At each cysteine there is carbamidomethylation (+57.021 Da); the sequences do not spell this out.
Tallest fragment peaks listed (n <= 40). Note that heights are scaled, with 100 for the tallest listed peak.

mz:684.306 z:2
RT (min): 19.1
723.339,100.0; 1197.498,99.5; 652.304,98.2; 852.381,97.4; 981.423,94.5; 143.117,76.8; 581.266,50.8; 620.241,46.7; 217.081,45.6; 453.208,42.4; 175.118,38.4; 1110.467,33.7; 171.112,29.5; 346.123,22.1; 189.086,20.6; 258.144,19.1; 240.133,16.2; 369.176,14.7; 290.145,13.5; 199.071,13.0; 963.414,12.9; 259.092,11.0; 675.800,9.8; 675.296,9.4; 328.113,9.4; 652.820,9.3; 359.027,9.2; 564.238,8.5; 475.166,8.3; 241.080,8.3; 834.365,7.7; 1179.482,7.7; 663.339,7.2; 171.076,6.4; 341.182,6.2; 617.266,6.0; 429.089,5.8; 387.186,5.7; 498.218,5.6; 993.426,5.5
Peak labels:
  175.12 y(1)+
  290.15 y(2)+
  453.21 y(3)+
  581.27 y(4)+
  652.30 y(5)+
  723.34 y(6)+
  852.38 y(7)+
  981.42 y(8)+
  1110.47 y(9)+
  1197.50 y(10)+
  171.11 b(2)+
  258.14 b(3)+
  387.19 b(4)+
  564.24 y(4)-NH3+
  834.37 y(7)-H2O+
  963.41 y(8)-H2O+
  1179.48 y(10)-H2O+
  240.13 b(3)-H2O+
  369.18 b(4)-H2O+
  498.22 b(5)-H2O+
  143.12 a(2)+
  675.30 p-H2O++
  189.09 int SE-CO
  199.07 int SE-H2O
  217.08 int SE
  241.08 int EE-H2O
  259.09 int EE
  328.11 int SEE-H2O
  346.12 int SEE
  475.17 int SEEE
  675.80 p-H2O++ 13C
Assignment: GISEEEAAQYDR
Reliability: almost certain, 99%
Modified residues: none; Elemental formula: C56H86N16O24; Theoretical neutral mass: 1366.6001 Da; Explained intensity: 91%; From protein: SUMO-activating enzyme subunit 1 (SAE1, Q9UBE0); Species: Homo sapiens; Neutral mass: 1366.597 Da; Stretches of unproven order: G1-I2

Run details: The sample under study is from Homo sapiens. A COFRADIC protocol is applied to enrich ubiquitinated peptides from a native human Jurkat cell lysate and map endogenous ubiquitination sites without tagged ubiquitin or remnant antibodies. A single lysate was processed and its COFRADIC fractions were analysed separately by LC-MS/MS. Experimental condition: run type: fraction series; strain: Jurkat; material: cell lysate; extract: ubiquitinated peptides (COFRADIC enrichment); method: Q Exactive. The experiment used HCD for fragmentation.